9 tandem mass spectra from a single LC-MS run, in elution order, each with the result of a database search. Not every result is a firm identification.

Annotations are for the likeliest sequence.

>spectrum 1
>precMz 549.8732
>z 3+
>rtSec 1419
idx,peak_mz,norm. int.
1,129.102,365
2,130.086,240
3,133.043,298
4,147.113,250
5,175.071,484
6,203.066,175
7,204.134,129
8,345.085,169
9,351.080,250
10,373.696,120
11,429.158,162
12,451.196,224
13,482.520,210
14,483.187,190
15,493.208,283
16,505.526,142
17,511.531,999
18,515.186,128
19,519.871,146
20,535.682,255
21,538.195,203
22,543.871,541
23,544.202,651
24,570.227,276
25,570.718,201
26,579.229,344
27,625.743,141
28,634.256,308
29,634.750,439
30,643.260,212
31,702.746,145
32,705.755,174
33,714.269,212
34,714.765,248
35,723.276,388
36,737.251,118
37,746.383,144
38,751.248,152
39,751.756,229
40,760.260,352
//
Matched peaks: {"147.11": "y(1)+ +K", "204.13": "y(2)+ +G", "451.20": "y(4)+ +C[Carbamidomethyl]S", "746.38": "y(7)+ +PVV", "373.70": "y(7)++", "579.23": "y(12)++", "643.26": "y(13)++ +Q", "723.28": "y(14)++ +C[Carbamidomethyl]", "482.52": "y(14)+++", "511.53": "y(15)+++ +S", "203.07": "b(2)+ +DS", "129.10": "y(1)-H2O+", "130.09": "y(1)-NH3+", "570.23": "y(12)-H2O++", "570.72": "y(12)-NH3++", "634.26": "y(13)-H2O++", "634.75": "y(13)-NH3++", "714.27": "y(14)-H2O++", "714.77": "y(14)-NH3++", "345.09": "b(3)-H2O+", "175.07": "a(2)+", "543.87": "p-H2O+++", "544.20": "p-NH3+++", "133.04": "imm C(cam)"}
What it could be:
  DSC[Carbamidomethyl]QGDSGGPVVC[Carbamidomethyl]SGK + a calcium ion in place of two protons (+37.947 Da) (site open) | tentative, 40%
  another sequence or form | tentative, 60%

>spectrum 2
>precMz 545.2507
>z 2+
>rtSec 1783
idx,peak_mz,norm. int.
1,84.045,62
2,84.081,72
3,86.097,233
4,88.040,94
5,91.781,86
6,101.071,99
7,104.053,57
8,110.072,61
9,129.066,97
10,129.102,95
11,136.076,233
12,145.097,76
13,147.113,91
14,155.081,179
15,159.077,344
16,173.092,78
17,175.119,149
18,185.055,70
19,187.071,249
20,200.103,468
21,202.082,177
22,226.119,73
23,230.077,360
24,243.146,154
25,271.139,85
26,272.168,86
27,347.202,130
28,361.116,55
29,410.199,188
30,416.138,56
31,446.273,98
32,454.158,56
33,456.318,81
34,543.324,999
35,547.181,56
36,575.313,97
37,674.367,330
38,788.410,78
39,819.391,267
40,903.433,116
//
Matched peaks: {"175.12": "y(1)+ +R", "347.20": "y(3)+ +TA", "446.27": "y(4)+ +V", "543.32": "y(5)+ +P", "272.17": "y(5)++", "674.37": "y(6)+ +M", "788.41": "y(7)+ +N", "903.43": "y(8)+ +N[Deamidated]", "187.07": "b(2)+ +DA", "416.14": "b(4)+ +N[Deamidated]N", "547.18": "b(5)+ +M", "88.04": "a(1)+", "159.08": "a(2)+", "145.10": "internal TA-CO", "155.08": "internal TA-H2O", "173.09": "internal TA", "202.08": "internal N[Deamidated]N-CO", "230.08": "internal N[Deamidated]N", "361.12": "internal N[Deamidated]NM", "104.05": "imm M"}
What it could be:
  DAN[Deamidated]NMPVTAR | good, 85%
  another sequence or form | speculative, 15%
Monoisotopic mass: 1088.4921 Da
Backbone bonds with an ion: 7 of 9

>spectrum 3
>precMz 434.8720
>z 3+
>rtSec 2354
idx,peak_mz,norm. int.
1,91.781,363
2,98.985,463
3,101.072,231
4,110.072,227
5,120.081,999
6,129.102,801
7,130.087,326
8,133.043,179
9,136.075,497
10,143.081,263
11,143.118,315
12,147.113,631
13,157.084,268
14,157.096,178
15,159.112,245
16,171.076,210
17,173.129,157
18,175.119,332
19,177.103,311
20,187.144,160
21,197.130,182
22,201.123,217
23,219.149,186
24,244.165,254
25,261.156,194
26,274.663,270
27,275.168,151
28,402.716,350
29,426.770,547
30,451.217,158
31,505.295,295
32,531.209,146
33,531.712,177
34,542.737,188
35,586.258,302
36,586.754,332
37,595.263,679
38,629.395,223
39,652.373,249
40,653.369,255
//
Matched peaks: {"147.11": "y(1)+ +K", "244.17": "y(2)+ +P", "595.26": "y(11)++", "201.12": "b(2)+ +IS", "129.10": "y(1)-H2O+", "130.09": "y(1)-NH3+", "542.74": "y(10)-H2O++", "586.26": "y(11)-H2O++", "586.75": "y(11)-NH3++", "173.13": "a(2)+", "110.07": "imm H"}
What it could be:
  ISSDLDGHPVPK, carrying a calcium ion in place of two protons (+37.947 Da) at an undetermined site | tentative, 40%
  another sequence or form | tentative, 60%

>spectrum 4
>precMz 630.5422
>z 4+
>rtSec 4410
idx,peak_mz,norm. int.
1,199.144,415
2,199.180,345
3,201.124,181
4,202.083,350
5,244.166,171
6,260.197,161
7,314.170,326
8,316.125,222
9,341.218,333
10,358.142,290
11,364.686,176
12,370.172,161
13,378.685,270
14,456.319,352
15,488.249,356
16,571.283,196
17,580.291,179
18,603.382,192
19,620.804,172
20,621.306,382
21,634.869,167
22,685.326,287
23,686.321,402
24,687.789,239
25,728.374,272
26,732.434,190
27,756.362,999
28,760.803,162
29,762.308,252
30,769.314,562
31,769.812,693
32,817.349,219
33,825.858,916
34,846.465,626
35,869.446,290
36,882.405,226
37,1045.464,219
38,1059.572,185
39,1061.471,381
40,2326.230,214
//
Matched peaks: {"687.79": "y(12)++", "769.31": "y(13)++ +Y", "825.86": "y(14)++ +I", "882.41": "y(15)++ +I", "571.28": "b(5)+", "685.33": "b(6)+ +N", "756.36": "b(7)+ +A", "378.69": "b(7)++", "869.45": "b(8)+ +I", "201.12": "y(2)-NH3+", "760.80": "y(13)-NH3++", "817.35": "y(14)-NH3++", "370.17": "b(7)-NH3++", "316.13": "internal SNN", "769.81": "y(13)++ isotope"}
What it could be:
  TSRPENAIIYSNNEDFQVGQAK, carrying a calcium ion in place of two protons (+37.947 Da) at an undetermined site | tentative, 40%
  another sequence or form | tentative, 60%

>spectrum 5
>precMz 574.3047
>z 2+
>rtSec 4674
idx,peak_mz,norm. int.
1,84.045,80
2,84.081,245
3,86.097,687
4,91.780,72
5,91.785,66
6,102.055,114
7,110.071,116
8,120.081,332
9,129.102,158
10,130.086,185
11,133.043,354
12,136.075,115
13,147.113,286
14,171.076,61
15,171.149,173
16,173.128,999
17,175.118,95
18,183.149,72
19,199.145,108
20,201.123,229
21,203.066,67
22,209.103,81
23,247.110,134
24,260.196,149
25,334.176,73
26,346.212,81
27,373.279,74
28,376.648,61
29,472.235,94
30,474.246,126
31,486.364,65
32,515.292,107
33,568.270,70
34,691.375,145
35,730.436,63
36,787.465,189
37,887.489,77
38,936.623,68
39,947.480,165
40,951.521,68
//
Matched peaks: {"147.11": "y(1)+ +K", "260.20": "y(2)+ +I", "373.28": "y(3)+ +I", "486.36": "y(4)+ +L", "730.44": "y(6)+ +ED", "947.48": "y(8)+ +C[Carbamidomethyl]G", "474.25": "y(8)++", "201.12": "b(2)+ +SL", "129.10": "y(1)-H2O+", "130.09": "y(1)-NH3+", "173.13": "a(2)+", "84.05": "imm E-H2O", "84.08": "imm K-NH3", "86.10": "imm L/I", "102.06": "imm E", "133.04": "imm C(cam)"}
What it could be:
  SLC[Carbamidomethyl]GEDLIIK | firm, 99%
Monoisotopic mass: 1146.5955 Da
Backbone bonds with an ion: 6 of 9

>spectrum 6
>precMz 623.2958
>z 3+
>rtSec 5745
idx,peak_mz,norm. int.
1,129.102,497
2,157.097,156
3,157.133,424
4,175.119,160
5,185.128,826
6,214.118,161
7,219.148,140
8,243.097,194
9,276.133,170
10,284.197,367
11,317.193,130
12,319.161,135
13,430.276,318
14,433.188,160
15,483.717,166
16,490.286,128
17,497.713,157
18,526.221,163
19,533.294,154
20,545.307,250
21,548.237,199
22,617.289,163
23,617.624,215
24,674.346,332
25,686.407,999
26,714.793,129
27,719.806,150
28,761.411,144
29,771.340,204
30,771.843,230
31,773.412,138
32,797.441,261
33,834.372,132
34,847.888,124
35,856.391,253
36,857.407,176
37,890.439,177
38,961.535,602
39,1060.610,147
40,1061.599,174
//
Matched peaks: {"175.12": "y(1)+ +R", "317.19": "y(3)+ +AA", "430.28": "y(4)+ +I", "545.31": "y(5)+ +D", "674.35": "y(6)+ +E", "773.41": "y(7)+ +V", "714.79": "y(13)++", "771.34": "y(14)++ +I", "856.39": "y(16)++ +GI", "157.10": "b(2)+ +GV", "214.12": "b(3)+ +G", "129.10": "a(2)+", "617.29": "p-H2O+++", "617.62": "p-NH3+++", "284.20": "internal GII", "771.84": "y(14)++ isotope"}
What it could be:
  GVGIISEGNETVEDIAAR plus a calcium ion in place of two protons (+37.947 Da), site not determined | good, 90%

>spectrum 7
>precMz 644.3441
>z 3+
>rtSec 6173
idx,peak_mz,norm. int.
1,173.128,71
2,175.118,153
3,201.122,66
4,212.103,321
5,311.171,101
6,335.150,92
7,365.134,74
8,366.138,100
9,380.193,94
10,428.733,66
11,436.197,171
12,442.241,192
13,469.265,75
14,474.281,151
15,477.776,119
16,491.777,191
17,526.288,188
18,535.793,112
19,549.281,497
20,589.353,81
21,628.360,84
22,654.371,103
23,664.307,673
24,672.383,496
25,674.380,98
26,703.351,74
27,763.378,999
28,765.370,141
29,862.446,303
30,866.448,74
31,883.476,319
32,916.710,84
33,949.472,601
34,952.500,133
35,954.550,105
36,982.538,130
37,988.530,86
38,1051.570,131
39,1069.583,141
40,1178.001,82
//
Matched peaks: {"175.12": "y(1)+ +R", "335.15": "y(2)+ +C[Carbamidomethyl]", "436.20": "y(3)+ +T", "549.28": "y(4)+ +L", "664.31": "y(5)+ +D", "763.38": "y(6)+ +V", "862.45": "y(7)+ +V", "949.47": "y(8)+ +S", "474.28": "b(4)+", "672.38": "b(6)+ +PT", "883.48": "b(8)+ +PN", "442.24": "b(8)++", "982.54": "b(9)+ +V", "491.78": "b(9)++", "1069.58": "b(10)+ +S", "654.37": "b(6)-H2O+", "866.45": "b(8)-NH3+", "1051.57": "b(10)-H2O+", "526.29": "b(10)-H2O++", "954.55": "a(9)+", "212.10": "internal PN", "311.17": "internal PNV"}
What it could be:
  AFRVPTPNVSVVDLTC[Carbamidomethyl]R | firm, 99%
Monoisotopic mass: 1930.0095 Da
Backbone bonds with an ion: 11 of 16

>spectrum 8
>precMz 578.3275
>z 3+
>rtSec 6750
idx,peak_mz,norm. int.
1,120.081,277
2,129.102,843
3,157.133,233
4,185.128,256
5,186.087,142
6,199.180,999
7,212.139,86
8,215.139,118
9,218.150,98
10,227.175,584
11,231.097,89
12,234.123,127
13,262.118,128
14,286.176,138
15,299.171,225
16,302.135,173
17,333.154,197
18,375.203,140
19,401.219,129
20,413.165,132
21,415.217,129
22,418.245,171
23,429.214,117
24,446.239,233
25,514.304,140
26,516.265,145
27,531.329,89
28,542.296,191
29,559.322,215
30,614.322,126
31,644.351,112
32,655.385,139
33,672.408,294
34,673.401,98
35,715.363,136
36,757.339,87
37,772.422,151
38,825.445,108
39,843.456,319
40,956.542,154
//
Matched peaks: {"375.20": "y(6)++", "227.18": "b(2)+ +IL", "672.41": "b(6)+", "129.10": "y(1)-H2O+", "655.39": "b(6)-NH3+", "199.18": "a(2)+", "299.17": "internal LAN", "333.15": "internal ANF", "446.24": "internal LANF", "120.08": "imm F"}
What it could be:
  ILLANFLAQTE[Carbamidomethyl]ALMK | speculative, 20%
  ILLANFLAQTEALM[Carbamidomethyl]K | speculative, 15%
  another sequence or form | fair, 65%

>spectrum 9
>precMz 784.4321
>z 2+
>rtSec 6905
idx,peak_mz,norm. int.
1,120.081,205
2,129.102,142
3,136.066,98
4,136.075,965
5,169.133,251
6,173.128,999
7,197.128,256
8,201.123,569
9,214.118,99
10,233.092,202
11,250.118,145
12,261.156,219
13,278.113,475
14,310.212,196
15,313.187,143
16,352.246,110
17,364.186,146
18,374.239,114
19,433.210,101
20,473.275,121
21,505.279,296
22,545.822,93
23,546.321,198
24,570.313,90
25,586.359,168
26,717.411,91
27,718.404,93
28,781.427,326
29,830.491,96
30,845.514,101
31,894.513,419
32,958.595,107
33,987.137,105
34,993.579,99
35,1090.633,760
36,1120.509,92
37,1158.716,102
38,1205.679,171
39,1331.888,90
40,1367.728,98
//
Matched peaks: {"261.16": "y(2)+ +NK", "374.24": "y(3)+ +L", "505.28": "y(4)+ +M", "781.43": "y(6)+ +YI", "894.51": "y(7)+ +I", "993.58": "y(8)+ +V", "1090.63": "y(9)+ +P", "545.82": "y(9)++", "1367.73": "y(11)+ +YN", "201.12": "b(2)+ +SI", "364.19": "b(3)+ +Y", "129.10": "y(1)-H2O+", "173.13": "a(2)+", "169.13": "internal PV-CO", "197.13": "internal PV", "250.12": "internal YN-CO", "278.11": "internal YN", "310.21": "internal PVI", "473.28": "internal PVIY", "586.36": "internal PVIYI", "136.08": "imm Y"}
What it could be:
  SIYNPVIYIMLNK | firm, 99%
Monoisotopic mass: 1566.8480 Da
Backbone bonds with an ion: 9 of 12

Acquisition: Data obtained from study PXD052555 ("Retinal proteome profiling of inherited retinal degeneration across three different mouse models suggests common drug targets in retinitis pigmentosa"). Sample organism: Mus musculus. Retinal proteomes of inherited retinal degeneration mouse models were compared with age- and sex-matched wild-type mice to find shared disease pathways and possible drug targets in retinitis pigmentosa. This set holds the rd10 cohort reared in darkness to postnatal day 28, then moved to cyclic light and sampled at postnatal day 38, with 6 rd10 and 6 wild-type retinas analysed by data-dependent acquisition. Sample conditions: material: retina; genotype: wild type; health: healthy; time: postnatal day 38; setting: dark rearing to postnatal day 28, then cyclic light rearing for 9 days; sex: male. The enzyme used for digestion was trypsin. Instrument used: Q Exactive. Fragmentation used: HCD.